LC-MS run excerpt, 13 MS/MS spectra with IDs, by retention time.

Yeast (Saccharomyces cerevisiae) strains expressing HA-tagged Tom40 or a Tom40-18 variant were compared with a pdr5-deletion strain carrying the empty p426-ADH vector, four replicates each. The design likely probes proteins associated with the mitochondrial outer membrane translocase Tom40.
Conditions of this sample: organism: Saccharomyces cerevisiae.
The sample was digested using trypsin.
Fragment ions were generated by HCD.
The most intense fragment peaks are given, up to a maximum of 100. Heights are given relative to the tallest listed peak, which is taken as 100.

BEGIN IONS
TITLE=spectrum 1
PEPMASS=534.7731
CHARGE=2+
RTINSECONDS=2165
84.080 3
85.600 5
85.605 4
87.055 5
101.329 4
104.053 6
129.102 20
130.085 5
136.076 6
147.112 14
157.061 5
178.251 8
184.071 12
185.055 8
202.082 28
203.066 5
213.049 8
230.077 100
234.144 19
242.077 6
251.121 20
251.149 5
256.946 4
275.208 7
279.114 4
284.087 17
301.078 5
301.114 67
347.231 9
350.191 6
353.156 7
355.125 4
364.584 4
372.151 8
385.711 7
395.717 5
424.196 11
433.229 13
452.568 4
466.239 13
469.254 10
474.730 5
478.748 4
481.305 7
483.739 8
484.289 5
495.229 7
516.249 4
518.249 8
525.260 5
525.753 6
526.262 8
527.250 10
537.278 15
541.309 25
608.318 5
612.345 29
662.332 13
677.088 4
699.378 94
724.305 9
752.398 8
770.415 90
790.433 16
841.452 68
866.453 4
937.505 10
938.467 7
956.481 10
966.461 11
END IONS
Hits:
- MFKEEEKK - good
PTMs: none
Precursor mass error: -0.5 ppm
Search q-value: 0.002
Neutral mass: 1067.532 Da
Assignments: K-17 immonium (84.080), M immonium (104.053), y1-18 (129.102), y1-17 (130.085), y1 (147.112), a2 (251.121), y2 (275.208), b2 (279.114), y6^2 (395.717), y7^2 (469.254), b4-18 (518.249), prec-17^2 (526.262), y5 (662.332), y6 (790.433), y7 (937.505)
Probably co-isolated: NDAASAGHISK/2 at m/z 535.76, with b2 (230.077), y2 (234.144), b3 (301.114), y3 (347.231), b4 (372.151), y4 (484.289), y5 (541.309), y6 (612.345), y7 (699.378), b8 (724.305), y8 (770.415), y9 (841.452), y10 (956.481)

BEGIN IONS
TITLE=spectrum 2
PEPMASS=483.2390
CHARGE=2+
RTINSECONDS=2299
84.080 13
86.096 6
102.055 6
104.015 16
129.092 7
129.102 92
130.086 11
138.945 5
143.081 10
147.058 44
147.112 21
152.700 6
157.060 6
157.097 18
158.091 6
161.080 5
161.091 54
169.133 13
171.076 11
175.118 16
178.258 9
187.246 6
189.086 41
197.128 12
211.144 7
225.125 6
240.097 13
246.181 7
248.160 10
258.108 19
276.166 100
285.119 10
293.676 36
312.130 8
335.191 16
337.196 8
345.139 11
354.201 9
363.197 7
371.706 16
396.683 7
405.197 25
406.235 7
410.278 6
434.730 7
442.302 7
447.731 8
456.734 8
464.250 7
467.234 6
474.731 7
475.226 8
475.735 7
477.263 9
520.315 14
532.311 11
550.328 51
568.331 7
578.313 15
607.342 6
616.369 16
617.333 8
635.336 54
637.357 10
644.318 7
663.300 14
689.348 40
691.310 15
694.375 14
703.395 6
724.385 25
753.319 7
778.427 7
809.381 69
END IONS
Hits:
- GVC[+71.0371]GTAASTK - good
Neutral mass: 964.463 Da
Assignments: K-17 immonium (84.080), a2 (129.102), y1-17 (130.086), y1 (147.112), b2 (157.097), y2 (248.160), y3 (335.191), y8-17^2 (396.683), y8^2 (405.197), prec-17^2 (474.731), y5 (477.263), y6 (578.313), y7 (635.336), y8 (809.381)

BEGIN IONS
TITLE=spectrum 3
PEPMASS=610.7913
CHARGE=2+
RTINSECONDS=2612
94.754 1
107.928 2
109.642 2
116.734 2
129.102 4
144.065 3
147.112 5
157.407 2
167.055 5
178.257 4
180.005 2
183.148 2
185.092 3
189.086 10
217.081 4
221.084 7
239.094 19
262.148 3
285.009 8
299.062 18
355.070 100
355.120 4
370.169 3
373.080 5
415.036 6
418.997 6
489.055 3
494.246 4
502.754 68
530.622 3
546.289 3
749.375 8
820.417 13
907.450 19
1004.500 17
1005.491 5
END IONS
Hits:
- DTPSANNSSSIK - good
PTMs: none
Precursor mass error: -0.0 ppm
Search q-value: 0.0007
Neutral mass: 1219.568 Da
Assignments: y1-18 (129.102), y1 (147.112), a2 (189.086), b2 (217.081), internal PSAN (370.169), y10-17^2 (494.246), y10^2 (502.754), y7 (749.375), y8 (820.417), y9 (907.450), y10 (1004.500)

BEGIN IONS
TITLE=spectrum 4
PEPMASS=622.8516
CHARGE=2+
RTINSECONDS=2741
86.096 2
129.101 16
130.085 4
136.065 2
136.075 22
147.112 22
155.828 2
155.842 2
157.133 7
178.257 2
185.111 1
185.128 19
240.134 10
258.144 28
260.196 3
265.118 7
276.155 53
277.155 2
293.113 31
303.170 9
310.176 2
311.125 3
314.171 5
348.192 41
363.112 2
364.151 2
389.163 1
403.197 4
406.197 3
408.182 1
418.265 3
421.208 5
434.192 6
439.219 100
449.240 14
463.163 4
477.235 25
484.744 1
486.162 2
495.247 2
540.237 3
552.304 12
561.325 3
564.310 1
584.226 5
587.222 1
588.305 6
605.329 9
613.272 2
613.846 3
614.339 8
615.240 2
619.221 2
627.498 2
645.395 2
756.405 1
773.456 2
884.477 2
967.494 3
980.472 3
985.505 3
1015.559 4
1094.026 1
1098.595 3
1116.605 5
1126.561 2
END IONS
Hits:
- KTNQQNLGTIK - good
PTMs: none
Precursor mass error: +0.2 ppm
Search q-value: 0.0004
Neutral mass: 1243.689 Da
Assignments: L/I immonium (86.096), y1-18 (129.101), y1-17 (130.085), y1 (147.112), y2 (260.196), y4 (418.265), b9-17^2 (484.744), prec-18^2 (613.846), prec-17^2 (614.339), y6 (645.395), y7 (773.456), y8-17 (884.477), b9-18 (967.494), b9 (985.505), y9 (1015.559), b10 (1098.595), y10 (1116.605)

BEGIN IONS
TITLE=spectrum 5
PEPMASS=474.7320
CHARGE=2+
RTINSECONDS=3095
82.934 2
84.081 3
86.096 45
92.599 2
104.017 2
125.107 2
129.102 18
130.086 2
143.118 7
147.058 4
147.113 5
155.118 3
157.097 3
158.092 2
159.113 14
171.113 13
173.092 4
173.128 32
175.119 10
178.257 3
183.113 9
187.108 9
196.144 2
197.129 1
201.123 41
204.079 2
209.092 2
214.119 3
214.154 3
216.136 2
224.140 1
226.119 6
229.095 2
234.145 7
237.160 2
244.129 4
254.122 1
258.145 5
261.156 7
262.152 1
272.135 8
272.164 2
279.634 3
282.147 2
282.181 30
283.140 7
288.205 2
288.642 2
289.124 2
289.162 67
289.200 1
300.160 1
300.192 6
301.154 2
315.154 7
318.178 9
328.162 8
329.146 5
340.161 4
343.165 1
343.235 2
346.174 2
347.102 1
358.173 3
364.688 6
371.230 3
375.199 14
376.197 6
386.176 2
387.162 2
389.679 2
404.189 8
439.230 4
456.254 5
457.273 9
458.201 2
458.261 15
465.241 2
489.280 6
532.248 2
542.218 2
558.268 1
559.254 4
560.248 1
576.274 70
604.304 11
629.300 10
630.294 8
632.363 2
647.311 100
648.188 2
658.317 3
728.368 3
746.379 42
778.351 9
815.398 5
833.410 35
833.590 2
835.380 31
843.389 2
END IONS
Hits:
- IGC[+71.0371]DINSR - good
Neutral mass: 947.449 Da
Assignments: L/I immonium (86.096), a2 (143.118), y1-17 (158.092), b2 (171.113), y1 (175.119), y2 (262.152), y3 (376.197), y6^2 (389.679), y4 (489.280), y5 (604.304), y6 (778.351), y7 (835.380)

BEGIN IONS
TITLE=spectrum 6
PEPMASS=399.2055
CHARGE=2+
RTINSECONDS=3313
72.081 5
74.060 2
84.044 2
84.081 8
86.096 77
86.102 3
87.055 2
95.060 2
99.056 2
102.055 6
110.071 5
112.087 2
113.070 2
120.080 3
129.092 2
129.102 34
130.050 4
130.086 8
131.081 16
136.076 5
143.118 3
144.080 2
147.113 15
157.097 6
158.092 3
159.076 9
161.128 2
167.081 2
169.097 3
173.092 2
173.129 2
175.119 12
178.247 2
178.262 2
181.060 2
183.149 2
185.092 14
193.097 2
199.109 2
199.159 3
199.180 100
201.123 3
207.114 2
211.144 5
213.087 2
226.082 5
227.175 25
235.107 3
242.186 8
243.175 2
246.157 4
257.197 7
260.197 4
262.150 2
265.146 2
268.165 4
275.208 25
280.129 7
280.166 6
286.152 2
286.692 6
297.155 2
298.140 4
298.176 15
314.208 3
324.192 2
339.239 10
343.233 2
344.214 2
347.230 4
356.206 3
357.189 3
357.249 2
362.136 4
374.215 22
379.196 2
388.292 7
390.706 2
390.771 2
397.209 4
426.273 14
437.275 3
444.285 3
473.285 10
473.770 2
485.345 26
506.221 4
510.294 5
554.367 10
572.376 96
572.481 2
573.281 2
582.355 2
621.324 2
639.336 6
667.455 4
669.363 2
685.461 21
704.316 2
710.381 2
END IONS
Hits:
- SAEYSLK - firm
PTMs: none
Precursor mass error: -0.3 ppm
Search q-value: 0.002
Neutral mass: 796.396 Da
Assignments: E-18 immonium (84.044), K-17 immonium (84.081), L/I immonium (86.096), E immonium (102.055), y1-18 (129.102), y1-17 (130.086), a2 (131.081), Y immonium (136.076), y1 (147.113), b2 (159.076), y2-18 (242.186), y2 (260.197), y3 (347.230), y4 (510.294), y5-18 (621.324), y5 (639.336), y6 (710.381)

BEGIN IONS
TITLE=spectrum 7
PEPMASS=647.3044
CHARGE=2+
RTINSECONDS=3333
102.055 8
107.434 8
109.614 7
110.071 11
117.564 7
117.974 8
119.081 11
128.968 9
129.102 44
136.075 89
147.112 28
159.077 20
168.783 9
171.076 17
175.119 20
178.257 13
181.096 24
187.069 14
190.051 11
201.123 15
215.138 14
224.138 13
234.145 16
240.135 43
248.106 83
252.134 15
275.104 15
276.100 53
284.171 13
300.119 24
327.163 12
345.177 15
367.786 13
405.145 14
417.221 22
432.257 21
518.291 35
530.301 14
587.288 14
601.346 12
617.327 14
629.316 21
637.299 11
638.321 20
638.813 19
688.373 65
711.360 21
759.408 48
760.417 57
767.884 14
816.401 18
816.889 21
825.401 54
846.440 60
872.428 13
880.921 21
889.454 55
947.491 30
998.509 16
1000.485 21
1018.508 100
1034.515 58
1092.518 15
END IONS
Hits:
- TC[+71.0371]EELESQGVK - good
Neutral mass: 1292.594 Da
Assignments: E immonium (102.055), y1-18 (129.102), y1 (147.112), a2 (248.106), b2 (276.100), b3 (405.145), y5 (518.291), y7 (760.417), y8-17 (872.428), y8 (889.454), y9-18 (1000.485), y9 (1018.508)

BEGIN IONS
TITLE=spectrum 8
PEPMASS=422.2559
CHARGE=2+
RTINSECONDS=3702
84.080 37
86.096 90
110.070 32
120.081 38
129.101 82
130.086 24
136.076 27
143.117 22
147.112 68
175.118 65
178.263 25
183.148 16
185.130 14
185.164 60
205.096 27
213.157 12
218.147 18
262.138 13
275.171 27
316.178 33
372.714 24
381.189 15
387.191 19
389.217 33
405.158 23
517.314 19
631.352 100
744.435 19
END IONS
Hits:
- VLNKNQK - firm
PTMs: none
Precursor mass error: -0.2 ppm
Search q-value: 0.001
Neutral mass: 842.497 Da
Assignments: K-17 immonium (84.080), L/I immonium (86.096), y1-18 (129.101), y1-17 (130.086), y1 (147.112), a2 (185.164), b2 (213.157), y2 (275.171), y5^2 (316.178), y3 (389.217), y4 (517.314), y5 (631.352), y6 (744.435)

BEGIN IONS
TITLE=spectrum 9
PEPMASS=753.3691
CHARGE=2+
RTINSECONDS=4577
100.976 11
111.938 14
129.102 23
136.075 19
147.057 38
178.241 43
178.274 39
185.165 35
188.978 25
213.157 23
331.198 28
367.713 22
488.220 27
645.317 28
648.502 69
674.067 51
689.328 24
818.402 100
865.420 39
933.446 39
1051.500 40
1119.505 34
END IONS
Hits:
- VLC[+71.0371]SVDPQFDPSK - good
Neutral mass: 1504.724 Da
Assignments: y1-18 (129.102), a2 (185.165), b2 (213.157), y3 (331.198), y7 (818.402), y8 (933.446)

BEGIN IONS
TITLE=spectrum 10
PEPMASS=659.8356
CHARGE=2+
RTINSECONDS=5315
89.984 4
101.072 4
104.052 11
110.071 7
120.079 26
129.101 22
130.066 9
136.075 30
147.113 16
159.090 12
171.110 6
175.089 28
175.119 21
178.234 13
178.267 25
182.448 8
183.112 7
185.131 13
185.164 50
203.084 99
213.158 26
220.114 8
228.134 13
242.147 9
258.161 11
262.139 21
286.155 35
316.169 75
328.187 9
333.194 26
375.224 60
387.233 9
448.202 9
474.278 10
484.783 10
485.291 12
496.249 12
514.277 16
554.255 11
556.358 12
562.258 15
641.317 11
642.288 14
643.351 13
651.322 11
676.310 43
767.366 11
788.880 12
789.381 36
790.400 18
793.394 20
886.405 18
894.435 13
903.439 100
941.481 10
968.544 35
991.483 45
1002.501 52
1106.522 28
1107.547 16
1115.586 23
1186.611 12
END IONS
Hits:
- IVDPTGELFGDR - good
PTMs: none
Precursor mass error: +0.1 ppm
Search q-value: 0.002
Neutral mass: 1317.657 Da
Assignments: F immonium (120.079), y1 (175.119), a2 (185.164), b2 (213.158), b3 (328.187), y9^2 (496.249), prec-17^2 (651.322), y7 (793.394), y8 (894.435), y9 (991.483), y10 (1106.522)

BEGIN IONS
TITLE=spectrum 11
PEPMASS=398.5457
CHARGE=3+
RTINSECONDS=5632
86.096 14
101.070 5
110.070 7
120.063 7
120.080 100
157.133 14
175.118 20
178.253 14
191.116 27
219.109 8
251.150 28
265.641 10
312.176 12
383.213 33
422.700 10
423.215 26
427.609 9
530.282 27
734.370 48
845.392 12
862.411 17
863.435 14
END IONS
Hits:
- FALQGFFAHR - firm
PTMs: none
Precursor mass error: +0.9 ppm
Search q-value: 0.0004
Neutral mass: 1192.615 Da
Assignments: L/I immonium (86.096), Q immonium (101.070), H immonium (110.070), F immonium (120.080), y1 (175.118), a2 (191.116), b2 (219.109), y4^2 (265.641), y2 (312.176), y3 (383.213), y4 (530.282), y6 (734.370)

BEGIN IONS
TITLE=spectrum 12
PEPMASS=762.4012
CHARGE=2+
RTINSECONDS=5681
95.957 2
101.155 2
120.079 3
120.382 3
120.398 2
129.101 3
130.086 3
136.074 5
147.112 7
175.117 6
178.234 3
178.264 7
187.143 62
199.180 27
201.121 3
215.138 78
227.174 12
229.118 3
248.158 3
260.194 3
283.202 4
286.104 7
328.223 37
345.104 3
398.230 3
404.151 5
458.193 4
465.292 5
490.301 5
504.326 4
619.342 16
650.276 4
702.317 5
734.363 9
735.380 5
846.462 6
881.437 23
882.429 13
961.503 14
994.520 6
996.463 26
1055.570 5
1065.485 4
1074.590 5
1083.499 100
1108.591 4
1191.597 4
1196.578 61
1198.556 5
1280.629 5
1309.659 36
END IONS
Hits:
- TIIISDFDETITR - firm
PTMs: none
Precursor mass error: -0.0 ppm
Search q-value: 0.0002
Neutral mass: 1522.788 Da
Assignments: F immonium (120.079), y1 (175.117), a2 (187.143), internal II-28 (199.180), internal IS (201.121), b2 (215.138), internal II (227.174), b3 (328.223), y4 (490.301), y5 (619.342), y6 (734.363), y7 (881.437), y8 (996.463), y9-18 (1065.485), y9 (1083.499), y10 (1196.578), y11 (1309.659)

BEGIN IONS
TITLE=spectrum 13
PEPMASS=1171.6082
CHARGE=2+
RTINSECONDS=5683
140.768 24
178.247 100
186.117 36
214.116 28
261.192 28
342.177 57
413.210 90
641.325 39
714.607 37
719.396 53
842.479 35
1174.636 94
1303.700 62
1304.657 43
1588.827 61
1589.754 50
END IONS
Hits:
- NVQAIDLGDIEPTSAVATGIETK - good
PTMs: none
Precursor mass error: +0.2 ppm
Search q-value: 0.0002
Neutral mass: 2341.202 Da
Assignments: b2 (214.116), b3 (342.177), b4 (413.210), b6 (641.325), y7 (719.396), y12 (1174.636), y13 (1303.700), y16 (1588.827)